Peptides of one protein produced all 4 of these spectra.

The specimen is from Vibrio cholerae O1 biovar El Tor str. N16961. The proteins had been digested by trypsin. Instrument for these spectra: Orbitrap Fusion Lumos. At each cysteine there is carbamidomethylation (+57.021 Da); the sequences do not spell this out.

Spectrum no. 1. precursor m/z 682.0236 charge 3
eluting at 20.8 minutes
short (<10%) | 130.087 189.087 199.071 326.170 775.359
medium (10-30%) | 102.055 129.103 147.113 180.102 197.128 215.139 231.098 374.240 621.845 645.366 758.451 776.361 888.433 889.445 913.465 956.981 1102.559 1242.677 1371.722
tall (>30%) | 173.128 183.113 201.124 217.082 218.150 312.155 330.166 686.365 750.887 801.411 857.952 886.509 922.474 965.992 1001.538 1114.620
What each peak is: y1 +K 147.11 | y2 +A 218.15 | y4 +GV 374.24 | y6 +RD 645.37 | y7 +L 758.45 | y8 +Q 886.51 | y9 +D 1001.54 | y10 +I 1114.62 | y11 +Q 1242.68 | y11^2 621.85 | y12 +E 1371.72 | y12^2 686.37 | y13^2 +E 750.89 | y14^2 +T 801.41 | y15^2 +L 857.95 | y16^2 +E 922.47 | y17^2 +S 965.99 | b2 +IS 201.12 | b3 +E 330.17 | y1-H2O 129.10 | y1-NH3 130.09 | y16-H2O^2 913.47 | y17-H2O^2 956.98 | b2-H2O 183.11 | b3-H2O 312.16 | a2 173.13 | internal-SE-CO 189.09 | internal-LT-H2O 197.13 | internal-SE-H2O 199.07 | internal-LT 215.14 | internal-SE 217.08 | internal-TE 231.10 | immonium E 102.06
Candidate: ISELTEEQIDQLRDGVAK
Match confidence: high, 99%

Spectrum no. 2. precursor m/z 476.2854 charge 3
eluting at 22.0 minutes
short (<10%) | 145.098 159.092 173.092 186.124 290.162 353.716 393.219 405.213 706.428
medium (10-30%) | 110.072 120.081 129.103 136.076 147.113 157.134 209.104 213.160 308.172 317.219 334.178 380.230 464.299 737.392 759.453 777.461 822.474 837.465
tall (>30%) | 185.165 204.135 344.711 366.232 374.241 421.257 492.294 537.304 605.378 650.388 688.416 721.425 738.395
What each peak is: y1 +K 147.11 | y2 +G 204.14 | y3 +I 317.22 | y4 +G 374.24 | y5 +Y 537.30 | y6 +I 650.39 | y7 +A 721.43 | y8 +T 822.47 | b2 +HA 209.10 | b3 +V 308.17 | b4 +I 421.26 | b5 +A 492.29 | b6 +L 605.38 | b7 +T 706.43 | b7^2 353.72 | b8 +A 777.46 | y1-H2O 129.10 | y2-H2O 186.12 | b3-H2O 290.16 | b7-H2O 688.42 | b7-H2O^2 344.71 | b8-H2O 759.45 | b8-H2O^2 380.23 | a5 464.30 | internal-TA-CO 145.10 | internal-TA 173.09 | internal-VI-CO 185.17 | internal-VI 213.16 | internal-IYG 334.18 | internal-AIYG 405.21 | immonium H 110.07 | immonium Y 136.08
Candidate: HAVIALTAIYGIGK
Match confidence: high, 99%

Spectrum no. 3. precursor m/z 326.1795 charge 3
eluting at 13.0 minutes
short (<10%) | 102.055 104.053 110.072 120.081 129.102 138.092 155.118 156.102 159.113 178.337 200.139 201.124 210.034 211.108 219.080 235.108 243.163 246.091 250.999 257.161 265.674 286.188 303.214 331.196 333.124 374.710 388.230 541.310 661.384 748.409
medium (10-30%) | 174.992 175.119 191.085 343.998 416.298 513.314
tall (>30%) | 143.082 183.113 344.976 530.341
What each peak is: y1 +R 175.12 | y2 +K 303.21 | y3 +I 416.30 | y4 +N 530.34 | y4^2 265.67 | y5 +M 661.38 | y5^2 331.20 | y6 +S 748.41 | y6^2 374.71 | y2-NH3 286.19 | y3-NH3^2 200.14 | y4-NH3 513.31 | y4-NH3^2 257.16 | b2-H2O 211.11 | a1 102.06 | a2 201.12 | internal-SMN 333.12 | immonium M 104.05
Candidate: EVSMNIKR
Match confidence: high, 99%

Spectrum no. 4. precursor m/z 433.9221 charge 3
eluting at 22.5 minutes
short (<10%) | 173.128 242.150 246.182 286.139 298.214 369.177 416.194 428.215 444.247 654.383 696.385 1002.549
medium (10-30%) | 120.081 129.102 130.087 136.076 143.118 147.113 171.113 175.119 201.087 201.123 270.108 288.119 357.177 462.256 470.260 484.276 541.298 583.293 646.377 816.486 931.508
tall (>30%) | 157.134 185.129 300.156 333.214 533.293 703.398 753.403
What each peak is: y1 +K 147.11 | y2 +V 246.18 | y3 +S 333.21 | y4 +E 462.26 | y5 +A 533.29 | y6 +I 646.38 | y7 +G 703.40 | y8 +L 816.49 | y9 +D 931.51 | y10 +A 1002.55 | b2 +AI 185.13 | b3 +L 298.21 | b5 +AD 484.28 | b7 +LG 654.38 | y1-H2O 129.10 | y1-NH3 130.09 | y4-H2O 444.25 | a2 157.13 | internal-LG-CO 143.12 | internal-LG 171.11 | internal-AE 201.09 | internal-GIA 242.15 | internal-AES-H2O 270.11 | internal-DLG 286.14 | internal-AES 288.12 | internal-LAD 300.16 | internal-ADLG 357.18
Candidate: AILADLGIAESVK
Match confidence: high, 99%

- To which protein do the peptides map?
  Small ribosomal subunit protein uS13 (rpsM, Q9KP05).

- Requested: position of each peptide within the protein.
  HAVIALTAIYGIGK (14-27), AILADLGIAESVK (32-44), ISELTEEQIDQLRDGVAK (45-62), EVSMNIKR (72-79).

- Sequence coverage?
  A total of 53 of 118 residues (45%).